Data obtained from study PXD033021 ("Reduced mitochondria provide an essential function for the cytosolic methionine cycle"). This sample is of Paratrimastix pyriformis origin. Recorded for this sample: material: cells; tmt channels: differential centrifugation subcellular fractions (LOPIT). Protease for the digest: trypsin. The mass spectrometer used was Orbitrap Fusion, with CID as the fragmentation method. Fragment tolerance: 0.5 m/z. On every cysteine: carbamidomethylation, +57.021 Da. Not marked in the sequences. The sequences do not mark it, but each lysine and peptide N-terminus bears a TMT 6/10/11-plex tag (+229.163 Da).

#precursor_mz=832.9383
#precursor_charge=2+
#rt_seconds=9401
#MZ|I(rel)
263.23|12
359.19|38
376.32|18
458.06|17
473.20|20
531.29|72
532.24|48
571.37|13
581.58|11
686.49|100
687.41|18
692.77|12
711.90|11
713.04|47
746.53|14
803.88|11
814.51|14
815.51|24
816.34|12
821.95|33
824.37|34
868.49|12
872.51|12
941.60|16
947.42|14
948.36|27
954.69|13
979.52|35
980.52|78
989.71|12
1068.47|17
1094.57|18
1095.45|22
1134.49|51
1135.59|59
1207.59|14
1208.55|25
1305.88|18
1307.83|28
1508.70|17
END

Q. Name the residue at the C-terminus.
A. R, arginine.

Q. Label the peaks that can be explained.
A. 359.19 [b1], 458.06 [b2], 531.29 [y4], 571.37 [b3], 686.49 [b4], 687.41 [b4 isotope], 824.37 [precursor-H2O^2+], 872.51 [b5], 979.52 [y7], 1094.57 [y8], 1134.49 [b7], 1207.59 [y9]

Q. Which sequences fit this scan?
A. EVIDWFDVAWR
ID confidence: 0.99

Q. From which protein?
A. YeeE/YedE family protein (PAPYR_10561, A0ABQ8U5N7), residues 65 to 75.

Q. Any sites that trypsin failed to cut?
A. None present.

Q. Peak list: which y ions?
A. y4, y7, y8 and y9.